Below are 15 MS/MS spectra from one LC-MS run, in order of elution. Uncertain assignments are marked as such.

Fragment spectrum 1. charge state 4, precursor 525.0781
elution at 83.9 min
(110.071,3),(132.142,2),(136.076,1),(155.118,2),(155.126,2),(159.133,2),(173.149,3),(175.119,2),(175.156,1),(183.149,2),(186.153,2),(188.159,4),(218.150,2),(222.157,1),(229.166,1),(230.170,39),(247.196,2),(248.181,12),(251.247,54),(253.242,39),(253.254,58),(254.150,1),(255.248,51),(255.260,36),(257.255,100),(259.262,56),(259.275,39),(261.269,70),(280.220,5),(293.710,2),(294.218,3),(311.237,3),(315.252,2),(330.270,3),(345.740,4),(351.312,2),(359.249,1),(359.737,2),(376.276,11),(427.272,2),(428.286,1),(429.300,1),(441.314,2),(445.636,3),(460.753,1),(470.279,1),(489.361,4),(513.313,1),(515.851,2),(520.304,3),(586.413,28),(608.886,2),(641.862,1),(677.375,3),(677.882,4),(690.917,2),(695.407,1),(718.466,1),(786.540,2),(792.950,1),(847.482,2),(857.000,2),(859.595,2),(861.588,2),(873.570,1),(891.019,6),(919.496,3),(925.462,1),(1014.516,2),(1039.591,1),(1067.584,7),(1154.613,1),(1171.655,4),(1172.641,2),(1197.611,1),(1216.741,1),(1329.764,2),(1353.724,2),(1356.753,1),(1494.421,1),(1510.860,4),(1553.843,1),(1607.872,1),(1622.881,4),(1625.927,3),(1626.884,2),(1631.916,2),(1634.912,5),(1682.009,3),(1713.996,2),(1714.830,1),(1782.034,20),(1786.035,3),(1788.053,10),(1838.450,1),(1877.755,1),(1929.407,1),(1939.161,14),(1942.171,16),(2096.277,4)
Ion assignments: 376.276 is y1, 489.361 is y2, 586.413 is y3, 293.710 is y3^2+, 515.851 is y5^2+, 608.886 is y7^2+, 1510.860 is y9, 294.218 is b1^2+, 718.466 is b2, 359.737 is b2^2+, 1067.584 is b5, 1154.613 is b6, 359.249 is y1-NH3, 136.076 is Y immonium, 230.170 is tag ion
Leading candidate: [TMT6plex]-K[TMT6plex]MYGESK[TMT6plex]PLK[TMT6plex] (0.90)

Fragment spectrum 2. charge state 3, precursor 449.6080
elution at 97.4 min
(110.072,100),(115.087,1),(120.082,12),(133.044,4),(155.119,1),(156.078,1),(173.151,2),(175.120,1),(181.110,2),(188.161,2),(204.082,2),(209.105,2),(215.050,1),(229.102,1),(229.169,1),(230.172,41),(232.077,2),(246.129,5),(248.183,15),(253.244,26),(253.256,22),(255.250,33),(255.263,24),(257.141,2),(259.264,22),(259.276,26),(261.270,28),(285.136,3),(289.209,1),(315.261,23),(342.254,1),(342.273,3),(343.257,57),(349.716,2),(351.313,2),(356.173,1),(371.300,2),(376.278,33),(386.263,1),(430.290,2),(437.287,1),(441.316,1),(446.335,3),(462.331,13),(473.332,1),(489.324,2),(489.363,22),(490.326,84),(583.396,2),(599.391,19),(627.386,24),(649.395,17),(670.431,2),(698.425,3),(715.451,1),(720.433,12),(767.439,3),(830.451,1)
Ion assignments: 376.278 is y1, 489.363 is y2, 649.395 is y3, 720.433 is y4, 343.257 is b1, 490.326 is b2, 627.386 is b3, 698.425 is b4, 349.716 is b4^2+, 315.261 is a1, 462.331 is a2, 599.391 is a3, 670.431 is a4, 181.110 is internal HA-CO, 204.082 is internal AC[Carbamidomethyl]-CO, 209.105 is internal HA, 232.077 is internal AC[Carbamidomethyl], 257.141 is internal FH-CO, 285.136 is internal FH, 356.173 is internal FHA, 110.072 is H immonium, 120.082 is F immonium, 133.044 is C(cam) immonium, 230.172 is tag ion
Leading candidate: [TMT6plex]-IFHAC[Carbamidomethyl]LK[TMT6plex] (0.99)

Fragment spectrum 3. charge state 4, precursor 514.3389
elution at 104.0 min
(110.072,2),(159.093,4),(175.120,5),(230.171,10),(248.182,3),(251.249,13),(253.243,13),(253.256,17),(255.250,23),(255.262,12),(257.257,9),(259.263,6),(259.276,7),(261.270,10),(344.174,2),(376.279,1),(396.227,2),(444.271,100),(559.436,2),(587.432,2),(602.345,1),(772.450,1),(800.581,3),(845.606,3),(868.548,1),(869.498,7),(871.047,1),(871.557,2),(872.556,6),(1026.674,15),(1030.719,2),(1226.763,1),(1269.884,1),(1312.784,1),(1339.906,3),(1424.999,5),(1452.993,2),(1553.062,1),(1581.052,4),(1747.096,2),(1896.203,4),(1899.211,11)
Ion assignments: 175.120 is y1, 602.345 is y4, 772.450 is y6, 869.498 is y7, 1226.763 is y8, 587.432 is b1, 1339.906 is b7, 1452.993 is b8, 1581.052 is b9, 344.174 is y2-NH3, 559.436 is a1, 1424.999 is a8, 1553.062 is a9, 159.093 is W immonium, 230.171 is tag ion
Leading candidate: [TMT6plex]-K[TMT6plex]AGLK[TMT6plex]PGIQIWR (0.90)

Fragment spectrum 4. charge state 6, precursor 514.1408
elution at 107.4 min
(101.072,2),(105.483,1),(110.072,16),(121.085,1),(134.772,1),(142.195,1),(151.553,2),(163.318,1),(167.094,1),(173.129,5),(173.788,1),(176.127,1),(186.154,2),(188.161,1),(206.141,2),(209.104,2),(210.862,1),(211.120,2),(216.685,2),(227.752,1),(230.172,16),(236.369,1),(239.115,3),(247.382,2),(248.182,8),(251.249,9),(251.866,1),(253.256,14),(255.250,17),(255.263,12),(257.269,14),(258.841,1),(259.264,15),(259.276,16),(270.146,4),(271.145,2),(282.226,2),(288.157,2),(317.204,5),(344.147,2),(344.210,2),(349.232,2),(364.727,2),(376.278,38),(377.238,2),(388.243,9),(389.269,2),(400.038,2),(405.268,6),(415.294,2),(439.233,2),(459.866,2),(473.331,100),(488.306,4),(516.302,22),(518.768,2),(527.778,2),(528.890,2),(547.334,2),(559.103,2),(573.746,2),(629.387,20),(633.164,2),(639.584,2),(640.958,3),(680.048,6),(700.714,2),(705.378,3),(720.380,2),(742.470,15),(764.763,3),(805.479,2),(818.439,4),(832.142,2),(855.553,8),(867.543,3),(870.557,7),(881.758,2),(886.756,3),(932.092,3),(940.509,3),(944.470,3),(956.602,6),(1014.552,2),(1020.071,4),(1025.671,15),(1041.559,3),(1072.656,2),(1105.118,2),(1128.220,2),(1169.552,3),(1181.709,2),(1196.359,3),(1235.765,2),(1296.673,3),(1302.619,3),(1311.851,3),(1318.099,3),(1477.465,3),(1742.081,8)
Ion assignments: 376.278 is y1, 473.331 is y2, 317.204 is b1, 388.243 is b2, 516.302 is b3, 629.387 is b4, 742.470 is b5, 855.553 is b6, 956.602 is b7, 547.334 is b8^2+, 488.306 is a3, 211.120 is internal TH-CO, 239.115 is internal TH, 270.146 is internal SIS-H2O, 288.157 is internal SIS, 439.233 is internal LTHS, 101.072 is Q immonium, 110.072 is H immonium, 230.172 is tag ion
Leading candidate: [TMT6plex]-SAQILLTHSHHRPLSEIASISVPK[TMT6plex] (0.90)

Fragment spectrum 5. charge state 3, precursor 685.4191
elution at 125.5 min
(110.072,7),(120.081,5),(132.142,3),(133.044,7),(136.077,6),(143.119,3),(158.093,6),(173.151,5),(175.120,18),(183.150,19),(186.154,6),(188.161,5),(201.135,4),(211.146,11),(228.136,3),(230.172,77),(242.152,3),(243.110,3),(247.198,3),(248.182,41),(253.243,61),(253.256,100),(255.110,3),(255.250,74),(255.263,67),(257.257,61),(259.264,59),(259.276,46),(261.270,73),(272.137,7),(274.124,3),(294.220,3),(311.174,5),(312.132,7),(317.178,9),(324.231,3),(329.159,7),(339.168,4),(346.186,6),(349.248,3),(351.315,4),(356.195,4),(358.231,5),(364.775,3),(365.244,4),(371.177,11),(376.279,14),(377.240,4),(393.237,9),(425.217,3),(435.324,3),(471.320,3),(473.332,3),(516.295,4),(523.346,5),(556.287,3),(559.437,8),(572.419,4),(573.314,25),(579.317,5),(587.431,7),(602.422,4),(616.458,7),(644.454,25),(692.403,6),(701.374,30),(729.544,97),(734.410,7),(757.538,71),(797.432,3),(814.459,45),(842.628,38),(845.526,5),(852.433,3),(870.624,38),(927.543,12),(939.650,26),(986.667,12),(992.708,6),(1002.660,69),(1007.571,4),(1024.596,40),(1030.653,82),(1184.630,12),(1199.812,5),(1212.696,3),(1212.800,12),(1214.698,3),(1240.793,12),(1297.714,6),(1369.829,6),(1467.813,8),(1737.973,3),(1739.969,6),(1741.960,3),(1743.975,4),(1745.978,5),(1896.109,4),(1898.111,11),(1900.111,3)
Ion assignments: 175.120 is y1, 346.186 is y3, 516.295 is y5, 573.314 is y6, 701.374 is y7, 814.459 is y8, 927.543 is y9, 1024.596 is y10, 1184.630 is y11, 1297.714 is y12, 1467.813 is y14, 734.410 is y14^2+, 587.431 is b1, 294.220 is b1^2+, 644.454 is b2, 757.538 is b3, 870.624 is b4, 1030.653 is b5, 1240.793 is b7, 158.093 is y1-NH3, 272.137 is y2-NH3, 329.159 is y3-NH3, 556.287 is y6-NH3, 797.432 is y8-NH3, 1007.571 is y10-NH3, 559.437 is a1, 616.458 is a2, 729.544 is a3, 842.628 is a4, 1002.660 is a5, 1212.800 is a7, 228.136 is internal GGL, 243.110 is internal QGG, 324.231 is internal PIL, 356.195 is internal LQGG, 371.177 is internal IC[Carbamidomethyl]P, 133.044 is C(cam) immonium, 230.172 is tag ion
Leading candidate: [TMT6plex]-K[TMT6plex]GLIC[Carbamidomethyl]PILQGGLGNR (0.99)

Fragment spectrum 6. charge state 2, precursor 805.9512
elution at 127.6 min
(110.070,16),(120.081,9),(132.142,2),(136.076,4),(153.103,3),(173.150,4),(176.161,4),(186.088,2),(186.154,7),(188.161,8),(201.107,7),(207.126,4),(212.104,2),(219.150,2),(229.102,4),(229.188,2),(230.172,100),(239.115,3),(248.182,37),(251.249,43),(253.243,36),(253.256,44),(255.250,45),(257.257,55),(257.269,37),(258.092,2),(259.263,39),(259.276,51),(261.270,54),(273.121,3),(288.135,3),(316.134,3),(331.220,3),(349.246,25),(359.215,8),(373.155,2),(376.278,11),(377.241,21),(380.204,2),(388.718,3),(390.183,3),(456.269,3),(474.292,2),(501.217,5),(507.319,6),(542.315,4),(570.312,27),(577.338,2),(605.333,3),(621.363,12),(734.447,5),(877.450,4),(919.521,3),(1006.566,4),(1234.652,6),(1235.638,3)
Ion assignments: 376.278 is y1, 507.319 is y2, 621.363 is y3, 734.447 is y4, 919.521 is y6, 1006.566 is y7, 1234.652 is y9, 377.241 is b1, 474.292 is b2, 605.333 is b3, 877.450 is b6, 349.246 is a1, 577.338 is a3, 120.081 is F immonium, 230.172 is tag ion
Leading candidate: [TMT6plex]-FPMSGQINMK[TMT6plex] (0.90)

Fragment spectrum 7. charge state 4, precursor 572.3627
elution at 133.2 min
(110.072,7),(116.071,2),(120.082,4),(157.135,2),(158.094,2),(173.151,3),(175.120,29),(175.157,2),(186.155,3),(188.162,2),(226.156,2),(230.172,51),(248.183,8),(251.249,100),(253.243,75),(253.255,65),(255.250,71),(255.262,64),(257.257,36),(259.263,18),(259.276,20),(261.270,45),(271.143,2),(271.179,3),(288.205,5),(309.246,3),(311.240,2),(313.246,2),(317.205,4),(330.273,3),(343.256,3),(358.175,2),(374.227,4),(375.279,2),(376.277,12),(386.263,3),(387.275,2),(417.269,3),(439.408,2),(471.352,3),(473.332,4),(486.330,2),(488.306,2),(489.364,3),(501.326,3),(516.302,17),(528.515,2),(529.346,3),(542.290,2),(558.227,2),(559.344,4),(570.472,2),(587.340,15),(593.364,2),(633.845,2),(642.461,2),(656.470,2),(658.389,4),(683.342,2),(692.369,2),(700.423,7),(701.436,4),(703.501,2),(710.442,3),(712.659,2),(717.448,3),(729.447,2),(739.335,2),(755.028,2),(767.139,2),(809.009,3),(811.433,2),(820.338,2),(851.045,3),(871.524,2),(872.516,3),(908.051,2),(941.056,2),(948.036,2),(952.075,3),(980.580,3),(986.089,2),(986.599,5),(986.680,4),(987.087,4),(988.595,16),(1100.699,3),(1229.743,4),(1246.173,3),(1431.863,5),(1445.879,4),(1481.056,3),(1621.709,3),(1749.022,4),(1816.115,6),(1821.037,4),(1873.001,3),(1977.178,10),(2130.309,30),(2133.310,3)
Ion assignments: 175.120 is y1, 288.205 is y2, 387.275 is y3, 486.330 is y6^2+, 1100.699 is y7, 1229.743 is y8, 317.205 is b1, 374.227 is b2, 516.302 is b4, 587.340 is b5, 700.423 is b6, 529.346 is b7^2+, 658.389 is b9^2+, 158.094 is y1-NH3, 271.179 is y2-NH3, 417.269 is a3, 488.306 is a4, 559.344 is a5, 230.172 is tag ion
Leading candidate: [TMT6plex]-SGAAAIK[TMT6plex]EELK[TMT6plex]NVLR (0.90)

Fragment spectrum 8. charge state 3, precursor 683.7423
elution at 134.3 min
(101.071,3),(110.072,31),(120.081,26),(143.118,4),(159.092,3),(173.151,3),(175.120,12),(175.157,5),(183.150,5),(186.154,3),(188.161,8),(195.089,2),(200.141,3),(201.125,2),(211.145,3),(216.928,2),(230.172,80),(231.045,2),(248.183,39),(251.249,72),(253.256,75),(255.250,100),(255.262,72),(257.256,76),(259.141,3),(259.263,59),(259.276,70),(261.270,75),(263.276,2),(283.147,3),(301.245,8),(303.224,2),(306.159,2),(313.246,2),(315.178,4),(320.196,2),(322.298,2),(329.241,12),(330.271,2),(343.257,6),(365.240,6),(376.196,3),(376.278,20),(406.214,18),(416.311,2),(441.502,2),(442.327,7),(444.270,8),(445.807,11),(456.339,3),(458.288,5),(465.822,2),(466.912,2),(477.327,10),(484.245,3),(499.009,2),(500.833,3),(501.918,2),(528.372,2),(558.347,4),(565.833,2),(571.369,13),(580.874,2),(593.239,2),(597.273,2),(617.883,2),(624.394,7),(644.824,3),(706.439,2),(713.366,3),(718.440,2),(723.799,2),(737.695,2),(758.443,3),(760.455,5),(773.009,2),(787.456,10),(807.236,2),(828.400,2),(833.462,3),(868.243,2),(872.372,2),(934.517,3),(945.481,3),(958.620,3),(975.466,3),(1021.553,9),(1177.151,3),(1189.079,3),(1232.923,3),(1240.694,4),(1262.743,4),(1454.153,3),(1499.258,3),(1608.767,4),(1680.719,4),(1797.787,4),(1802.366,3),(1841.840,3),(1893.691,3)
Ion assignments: 376.278 is y1, 477.327 is y2, 624.394 is y3, 787.456 is y4, 934.517 is y5, 1021.553 is y6, 329.241 is b1, 444.270 is b2, 458.288 is b4^2+, 558.347 is b6^2+, 1262.743 is b7, 301.245 is a1, 120.081 is F immonium, 230.172 is tag ion
Leading candidate: [TMT6plex]-VDK[TMT6plex]NISFYFTK[TMT6plex] (0.90)

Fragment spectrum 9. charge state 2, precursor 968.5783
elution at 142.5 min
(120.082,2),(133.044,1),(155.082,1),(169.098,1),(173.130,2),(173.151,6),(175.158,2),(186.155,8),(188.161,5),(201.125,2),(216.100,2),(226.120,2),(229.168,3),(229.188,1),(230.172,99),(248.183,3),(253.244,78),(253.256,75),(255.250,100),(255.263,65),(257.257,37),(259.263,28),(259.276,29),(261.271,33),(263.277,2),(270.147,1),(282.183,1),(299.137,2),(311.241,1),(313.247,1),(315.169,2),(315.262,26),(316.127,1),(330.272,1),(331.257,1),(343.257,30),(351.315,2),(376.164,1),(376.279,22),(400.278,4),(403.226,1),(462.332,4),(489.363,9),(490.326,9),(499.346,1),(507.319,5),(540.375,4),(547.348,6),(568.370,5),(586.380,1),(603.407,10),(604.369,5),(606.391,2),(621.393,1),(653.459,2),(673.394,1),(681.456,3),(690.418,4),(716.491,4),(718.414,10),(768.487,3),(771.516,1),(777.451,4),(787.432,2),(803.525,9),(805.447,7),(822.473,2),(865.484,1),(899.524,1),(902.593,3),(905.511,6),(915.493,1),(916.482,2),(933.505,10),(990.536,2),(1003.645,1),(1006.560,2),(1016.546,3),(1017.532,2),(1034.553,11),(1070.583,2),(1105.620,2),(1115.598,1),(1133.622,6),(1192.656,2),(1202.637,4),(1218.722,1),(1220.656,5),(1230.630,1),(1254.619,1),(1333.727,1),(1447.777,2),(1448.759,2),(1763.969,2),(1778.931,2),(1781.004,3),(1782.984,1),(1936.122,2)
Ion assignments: 376.279 is y1, 489.363 is y2, 603.407 is y3, 716.491 is y4, 803.525 is y5, 902.593 is y6, 1003.645 is y7, 343.257 is b1, 490.326 is b2, 547.348 is b3, 604.369 is b4, 718.414 is b5, 805.447 is b6, 933.505 is b7, 1034.553 is b8, 1133.622 is b9, 1220.656 is b10, 1447.777 is b12, 586.380 is y3-NH3, 787.432 is b6-H2O, 915.493 is b7-H2O, 916.482 is b7-NH3, 1016.546 is b8-H2O, 1017.532 is b8-NH3, 1202.637 is b10-H2O, 315.262 is a1, 462.332 is a2, 690.418 is a5, 777.451 is a6, 905.511 is a7, 1006.560 is a8, 1105.620 is a9, 1192.656 is a10, 315.169 is internal SLN, 316.127 is internal GGNS, 376.164 is internal FGGN, 120.082 is F immonium, 230.172 is tag ion
Leading candidate: [TMT6plex]-LFGGNSQTVSLNIK[TMT6plex] (0.99)
Another precursor seems to contribute: [TMT6plex]-LGPALSMGNC[Carbamidomethyl]VVMK[TMT6plex], 2+, precursor 968.04. Ions: 400.278 is b2, 507.319 is y2, 568.370 is b4, 606.391 is y3, 681.456 is b5, 768.487 is b6, 865.484 is y5, 899.524 is b7, 1230.630 is b10

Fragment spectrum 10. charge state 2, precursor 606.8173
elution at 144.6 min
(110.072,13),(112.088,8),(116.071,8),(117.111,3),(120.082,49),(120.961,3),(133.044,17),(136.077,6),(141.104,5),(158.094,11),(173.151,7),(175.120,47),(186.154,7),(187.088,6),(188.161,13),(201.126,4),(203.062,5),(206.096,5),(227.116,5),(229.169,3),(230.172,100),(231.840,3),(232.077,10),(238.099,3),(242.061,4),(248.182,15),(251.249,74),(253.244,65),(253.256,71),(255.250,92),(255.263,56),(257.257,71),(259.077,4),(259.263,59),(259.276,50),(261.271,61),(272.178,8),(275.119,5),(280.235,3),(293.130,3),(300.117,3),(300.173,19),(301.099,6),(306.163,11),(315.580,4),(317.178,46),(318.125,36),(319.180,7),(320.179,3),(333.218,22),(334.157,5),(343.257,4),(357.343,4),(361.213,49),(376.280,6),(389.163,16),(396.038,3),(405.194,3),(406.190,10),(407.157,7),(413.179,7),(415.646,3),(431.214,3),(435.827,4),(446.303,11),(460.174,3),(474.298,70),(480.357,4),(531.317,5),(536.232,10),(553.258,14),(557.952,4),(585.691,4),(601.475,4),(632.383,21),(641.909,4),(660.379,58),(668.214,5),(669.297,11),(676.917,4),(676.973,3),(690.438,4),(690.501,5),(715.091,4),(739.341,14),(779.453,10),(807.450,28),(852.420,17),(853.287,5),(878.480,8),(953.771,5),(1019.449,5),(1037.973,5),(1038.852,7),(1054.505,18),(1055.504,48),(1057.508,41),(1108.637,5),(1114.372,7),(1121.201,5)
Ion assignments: 175.120 is y1, 406.190 is y3, 553.258 is y4, 739.341 is y5, 852.420 is y6, 361.213 is b1, 474.298 is b2, 660.379 is b3, 807.450 is b4, 878.480 is b5, 158.094 is y1-NH3, 318.125 is y2-NH3, 389.163 is y3-NH3, 536.232 is y4-NH3, 333.218 is a1, 446.303 is a2, 632.383 is a3, 779.453 is a4, 405.194 is internal WFA, 112.088 is R-NH3 immonium, 120.082 is F immonium, 133.044 is C(cam) immonium, 230.172 is tag ion
Leading candidate: [TMT6plex]-MLWFAC[Carbamidomethyl]R (0.99)

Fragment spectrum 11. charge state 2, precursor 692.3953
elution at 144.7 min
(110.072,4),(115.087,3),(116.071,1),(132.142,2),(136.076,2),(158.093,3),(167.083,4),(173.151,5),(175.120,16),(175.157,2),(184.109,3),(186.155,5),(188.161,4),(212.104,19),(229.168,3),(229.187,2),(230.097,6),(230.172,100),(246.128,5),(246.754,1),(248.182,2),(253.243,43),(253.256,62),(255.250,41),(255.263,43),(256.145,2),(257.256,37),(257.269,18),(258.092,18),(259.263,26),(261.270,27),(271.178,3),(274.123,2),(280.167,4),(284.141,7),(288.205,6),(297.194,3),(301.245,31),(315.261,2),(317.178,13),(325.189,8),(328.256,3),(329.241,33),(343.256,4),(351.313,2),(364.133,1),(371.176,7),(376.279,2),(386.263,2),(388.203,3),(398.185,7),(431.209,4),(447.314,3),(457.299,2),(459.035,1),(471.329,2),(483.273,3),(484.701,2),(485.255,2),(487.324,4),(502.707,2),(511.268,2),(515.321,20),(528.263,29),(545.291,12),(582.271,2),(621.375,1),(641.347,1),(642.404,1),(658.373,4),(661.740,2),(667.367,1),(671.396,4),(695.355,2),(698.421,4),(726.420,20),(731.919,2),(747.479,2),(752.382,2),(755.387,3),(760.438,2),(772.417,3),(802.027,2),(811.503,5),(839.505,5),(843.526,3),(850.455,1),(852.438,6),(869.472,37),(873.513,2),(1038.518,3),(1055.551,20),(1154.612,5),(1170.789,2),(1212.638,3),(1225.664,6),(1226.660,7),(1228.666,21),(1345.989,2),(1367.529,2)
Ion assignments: 175.120 is y1, 288.205 is y2, 545.291 is y4, 658.373 is y5, 772.417 is y6, 869.472 is y7, 1055.551 is y8, 329.241 is b1, 515.321 is b2, 726.420 is b4, 839.505 is b5, 158.093 is y1-NH3, 271.178 is y2-NH3, 431.209 is y3-NH3, 528.263 is y4-NH3, 641.347 is y5-NH3, 755.387 is y6-NH3, 852.438 is y7-NH3, 1038.518 is y8-NH3, 301.245 is a1, 487.324 is a2, 698.421 is a4, 811.503 is a5, 325.189 is internal PNL, 371.176 is internal LPC[Carbamidomethyl], 398.185 is internal WPN, 511.268 is internal WPNL, 582.271 is internal PNLPC[Carbamidomethyl], 695.355 is internal PNLPC[Carbamidomethyl]L, 230.172 is tag ion
Leading candidate: [TMT6plex]-VWPNLPC[Carbamidomethyl]LR (0.99)

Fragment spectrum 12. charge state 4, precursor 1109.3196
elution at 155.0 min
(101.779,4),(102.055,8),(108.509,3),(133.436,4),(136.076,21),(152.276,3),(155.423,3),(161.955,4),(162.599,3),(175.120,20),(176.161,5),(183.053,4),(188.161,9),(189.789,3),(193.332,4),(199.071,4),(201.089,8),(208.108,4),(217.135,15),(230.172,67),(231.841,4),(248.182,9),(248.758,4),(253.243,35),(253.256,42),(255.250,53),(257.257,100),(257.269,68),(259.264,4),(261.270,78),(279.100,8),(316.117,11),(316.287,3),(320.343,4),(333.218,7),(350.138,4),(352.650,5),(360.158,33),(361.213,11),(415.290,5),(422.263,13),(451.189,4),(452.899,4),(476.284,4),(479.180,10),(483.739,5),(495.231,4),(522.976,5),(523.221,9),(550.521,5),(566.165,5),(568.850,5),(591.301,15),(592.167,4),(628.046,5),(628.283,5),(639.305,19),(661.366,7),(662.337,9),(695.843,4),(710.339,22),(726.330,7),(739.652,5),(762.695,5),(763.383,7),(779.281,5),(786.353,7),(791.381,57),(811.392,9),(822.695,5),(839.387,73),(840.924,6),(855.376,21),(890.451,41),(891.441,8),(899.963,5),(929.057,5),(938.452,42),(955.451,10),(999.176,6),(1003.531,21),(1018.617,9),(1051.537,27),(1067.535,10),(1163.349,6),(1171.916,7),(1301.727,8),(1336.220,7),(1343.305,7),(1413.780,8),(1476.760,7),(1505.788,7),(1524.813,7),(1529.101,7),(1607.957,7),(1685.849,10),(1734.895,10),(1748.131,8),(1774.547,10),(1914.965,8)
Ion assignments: 175.120 is y1, 476.284 is y4, 661.366 is y6, 1018.617 is y7, 361.213 is b1, 639.305 is b3, 710.339 is b4, 839.387 is b5, 938.452 is b6, 1051.537 is b7, 333.218 is a1, 811.392 is a5, 102.055 is E immonium, 136.076 is Y immonium, 230.172 is tag ion
Leading candidate: [TMT6plex]-MYDAEVIPFDYQYGK[TMT6plex]YELGYTYTM[Oxidation]K[TMT6plex]GQTVTR (0.80); alternatively [TMT6plex]-MYDAEVIP[Oxidation]FDYQYGK[TMT6plex]YELGYTYTMK[TMT6plex]GQTVTR (0.05)
The peaks do not settle the modification site.

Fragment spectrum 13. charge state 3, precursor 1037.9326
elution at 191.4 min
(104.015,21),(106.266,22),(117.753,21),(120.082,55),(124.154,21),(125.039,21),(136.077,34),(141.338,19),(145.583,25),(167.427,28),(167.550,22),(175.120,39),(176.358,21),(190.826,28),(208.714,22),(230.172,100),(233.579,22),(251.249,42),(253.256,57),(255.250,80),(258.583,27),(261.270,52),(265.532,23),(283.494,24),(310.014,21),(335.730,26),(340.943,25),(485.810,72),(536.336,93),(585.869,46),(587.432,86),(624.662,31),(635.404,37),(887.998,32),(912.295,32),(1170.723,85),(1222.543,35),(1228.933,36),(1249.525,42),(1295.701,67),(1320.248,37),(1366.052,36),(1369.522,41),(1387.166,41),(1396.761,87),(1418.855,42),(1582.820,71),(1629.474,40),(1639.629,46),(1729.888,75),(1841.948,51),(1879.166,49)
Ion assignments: 175.120 is y1, 1295.701 is y11, 1396.761 is y12, 1582.820 is y14, 1729.888 is y15, 587.432 is b1, 485.810 is b5^2+, 536.336 is b6^2+, 1170.723 is b7, 585.869 is b7^2+, 635.404 is b8^2+, 120.082 is F immonium, 136.077 is Y immonium, 230.172 is tag ion
Leading candidate: [TMT6plex]-K[TMT6plex]PTANTVVIFADTGYINTLFQAIR (0.90)

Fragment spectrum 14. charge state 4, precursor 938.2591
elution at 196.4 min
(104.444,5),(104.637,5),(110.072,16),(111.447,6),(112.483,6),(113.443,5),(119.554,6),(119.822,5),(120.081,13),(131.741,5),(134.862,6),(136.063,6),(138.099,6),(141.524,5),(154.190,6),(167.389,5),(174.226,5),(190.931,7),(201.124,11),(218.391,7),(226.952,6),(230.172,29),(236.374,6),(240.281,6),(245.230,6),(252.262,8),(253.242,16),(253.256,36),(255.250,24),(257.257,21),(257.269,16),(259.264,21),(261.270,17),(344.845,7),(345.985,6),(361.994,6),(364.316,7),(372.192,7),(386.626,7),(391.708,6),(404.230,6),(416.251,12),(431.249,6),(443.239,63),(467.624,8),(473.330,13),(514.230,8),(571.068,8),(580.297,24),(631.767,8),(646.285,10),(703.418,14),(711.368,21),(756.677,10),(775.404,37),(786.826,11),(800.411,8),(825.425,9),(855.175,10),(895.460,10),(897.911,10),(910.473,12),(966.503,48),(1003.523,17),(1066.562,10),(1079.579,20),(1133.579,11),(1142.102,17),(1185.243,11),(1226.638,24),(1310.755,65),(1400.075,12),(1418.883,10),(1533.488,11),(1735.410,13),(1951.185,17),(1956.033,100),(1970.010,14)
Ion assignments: 443.239 is y5, 580.297 is y6, 895.460 is y9, 966.503 is y10, 1079.579 is y11, 1226.638 is y12, 711.368 is b4, 1310.755 is b7, 1956.033 is b13, 1142.102 is b16^2+, 416.251 is b2-H2O, 646.285 is internal PGEFTN, 110.072 is H immonium, 120.081 is F immonium, 230.172 is tag ion
Leading candidate: [TMT6plex]-GFYNLEK[TMT6plex]PGEFTNIVDIQFLAAMIHPGGGR (0.90)

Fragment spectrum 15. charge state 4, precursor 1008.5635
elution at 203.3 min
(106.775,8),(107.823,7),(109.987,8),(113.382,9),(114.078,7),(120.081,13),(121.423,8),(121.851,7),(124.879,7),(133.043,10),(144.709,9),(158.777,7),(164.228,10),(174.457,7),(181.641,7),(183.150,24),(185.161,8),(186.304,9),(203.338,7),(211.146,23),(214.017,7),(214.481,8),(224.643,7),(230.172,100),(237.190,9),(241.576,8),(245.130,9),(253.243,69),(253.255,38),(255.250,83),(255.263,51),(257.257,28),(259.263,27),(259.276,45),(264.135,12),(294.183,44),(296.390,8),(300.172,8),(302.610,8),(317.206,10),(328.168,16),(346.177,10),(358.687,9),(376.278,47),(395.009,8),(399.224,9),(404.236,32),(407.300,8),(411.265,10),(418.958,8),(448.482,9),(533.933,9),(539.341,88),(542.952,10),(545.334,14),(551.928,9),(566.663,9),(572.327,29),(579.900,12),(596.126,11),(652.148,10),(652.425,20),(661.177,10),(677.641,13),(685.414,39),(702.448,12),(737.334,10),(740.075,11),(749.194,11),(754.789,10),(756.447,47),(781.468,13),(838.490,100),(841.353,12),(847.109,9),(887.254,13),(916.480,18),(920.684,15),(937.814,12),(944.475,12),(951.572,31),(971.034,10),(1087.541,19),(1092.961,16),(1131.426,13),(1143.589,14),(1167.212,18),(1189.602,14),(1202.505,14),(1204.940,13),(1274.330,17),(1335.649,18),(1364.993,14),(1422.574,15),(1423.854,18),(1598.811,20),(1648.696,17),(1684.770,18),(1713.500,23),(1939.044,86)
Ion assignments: 376.278 is y1, 539.341 is y2, 652.425 is y3, 781.468 is y4, 838.490 is y5, 951.572 is y6, 317.206 is b1, 404.236 is b2, 572.327 is b4, 685.414 is b5, 756.447 is b6, 916.480 is b7, 1087.541 is b9, 1335.649 is b11, 1939.044 is b14, 328.168 is internal PFT-H2O, 346.177 is internal PFT, 120.081 is F immonium, 133.043 is C(cam) immonium, 230.172 is tag ion
Leading candidate: [TMT6plex]-SSPALAC[Carbamidomethyl]GNTFVFK[TMT6plex]PSPFTPLTAVMLGEIYK[TMT6plex] (0.99)

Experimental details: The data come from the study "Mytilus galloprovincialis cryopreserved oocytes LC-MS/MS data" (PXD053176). The sample originates from Mytilus galloprovincialis. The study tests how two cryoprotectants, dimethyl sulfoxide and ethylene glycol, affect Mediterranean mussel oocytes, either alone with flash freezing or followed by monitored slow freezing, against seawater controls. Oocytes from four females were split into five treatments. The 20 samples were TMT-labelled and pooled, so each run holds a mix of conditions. Conditions of this sample: material: oocytes; multiplexed conditions: seawater control, DMSO 1.5 M, ethylene glycol 1.5 M, each cryoprotectant with flash freezing or monitored slow freezing; fraction: 8. The protease here was trypsin. Tandem mass spectra were obtained on LTQ Orbitrap Elite.